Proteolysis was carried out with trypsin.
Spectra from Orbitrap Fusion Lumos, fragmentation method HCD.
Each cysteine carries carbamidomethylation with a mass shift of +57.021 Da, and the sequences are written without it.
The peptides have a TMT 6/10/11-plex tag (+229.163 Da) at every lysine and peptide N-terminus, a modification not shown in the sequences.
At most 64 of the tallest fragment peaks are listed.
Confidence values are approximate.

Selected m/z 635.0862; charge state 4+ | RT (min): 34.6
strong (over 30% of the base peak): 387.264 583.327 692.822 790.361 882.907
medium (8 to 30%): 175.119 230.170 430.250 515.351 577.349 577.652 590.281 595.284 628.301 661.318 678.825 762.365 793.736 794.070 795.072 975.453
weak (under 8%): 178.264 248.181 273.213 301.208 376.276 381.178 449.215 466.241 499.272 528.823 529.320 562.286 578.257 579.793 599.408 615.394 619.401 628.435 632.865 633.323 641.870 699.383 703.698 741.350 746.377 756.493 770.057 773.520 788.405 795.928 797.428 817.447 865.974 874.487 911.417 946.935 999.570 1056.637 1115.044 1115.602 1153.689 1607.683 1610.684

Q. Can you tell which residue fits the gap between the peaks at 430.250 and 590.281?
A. The two peaks differ by 160.031; this matches cysteine (C) with carbamidomethylation, residue mass 160.031.

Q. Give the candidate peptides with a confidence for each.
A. AECAEPPRDEPPADGALKR
Probability correct: 99%

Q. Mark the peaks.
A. 175.12: y1+, 230.17: intact tag, 273.21: a1+, 301.21: b1+, 381.18: int(PPAD), 387.26: y5++, 430.25: b2+, 466.24: int(PPRD), 515.35: y2-NH3+, 528.82: y8++, 529.32: y8++ isotope, 562.29: a3+, 577.35: y9++, 583.33: y14+++, 590.28: b3+, 595.28: int(PPRDE), 599.41: int(GALK), 628.30: b9++, 628.44: y3-NH3+, 632.87: y10-H2O++, 633.32: a4+, 641.87: y10++, 661.32: b4+, 692.82: b10++, 699.38: y11++, 741.35: b11++, 746.38: y18+++, 756.49: y5-NH3+, 762.37: a5+, 773.52: y5+, 788.41: b18+++, 790.36: b5+, 817.45: y13-NH3++, 865.97: y14-NH3++, 874.49: y14++, 882.91: b14++, 911.42: b15++, 946.94: b16++, 1056.64: y8+, 1153.69: y9+

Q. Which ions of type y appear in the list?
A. y1, y5, y8, y9, y10, y11, y14 and y18.

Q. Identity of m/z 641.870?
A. mz=641.870; ion=y10++; description=the last 10 residues (EPPADGALKR), charge 2+